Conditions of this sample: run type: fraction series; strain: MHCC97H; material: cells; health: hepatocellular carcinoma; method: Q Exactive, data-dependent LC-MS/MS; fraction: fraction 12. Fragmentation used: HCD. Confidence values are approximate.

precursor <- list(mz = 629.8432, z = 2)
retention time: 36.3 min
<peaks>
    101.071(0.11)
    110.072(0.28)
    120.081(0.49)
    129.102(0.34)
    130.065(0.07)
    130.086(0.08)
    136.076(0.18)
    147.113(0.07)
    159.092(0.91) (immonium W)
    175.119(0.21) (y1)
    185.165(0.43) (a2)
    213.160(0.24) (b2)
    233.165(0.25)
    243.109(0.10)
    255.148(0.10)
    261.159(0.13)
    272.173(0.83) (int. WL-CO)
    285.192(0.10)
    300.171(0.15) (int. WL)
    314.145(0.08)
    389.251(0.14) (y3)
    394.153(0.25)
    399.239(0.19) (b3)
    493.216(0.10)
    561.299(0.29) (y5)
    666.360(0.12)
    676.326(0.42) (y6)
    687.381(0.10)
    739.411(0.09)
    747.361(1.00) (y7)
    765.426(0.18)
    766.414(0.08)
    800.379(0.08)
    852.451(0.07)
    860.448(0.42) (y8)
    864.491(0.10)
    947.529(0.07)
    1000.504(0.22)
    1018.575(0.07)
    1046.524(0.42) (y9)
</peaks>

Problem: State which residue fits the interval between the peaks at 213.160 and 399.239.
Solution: The distance between the peaks is 186.079, which fits the residue mass of tryptophan (W), 186.079.

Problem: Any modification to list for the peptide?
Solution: Yes, specifically deamidation on N6.

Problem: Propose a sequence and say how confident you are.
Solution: IVWLAN(+0.98)GDTLR, confident

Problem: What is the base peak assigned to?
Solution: Ion: y7. m/z: 747.361. Corresponds to the last 7 residues (ANGDTLR), charge 1+.

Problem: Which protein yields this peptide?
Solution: Transducin beta-like protein 2 (TBL2, Q9Y4P3), residues 152 to 162.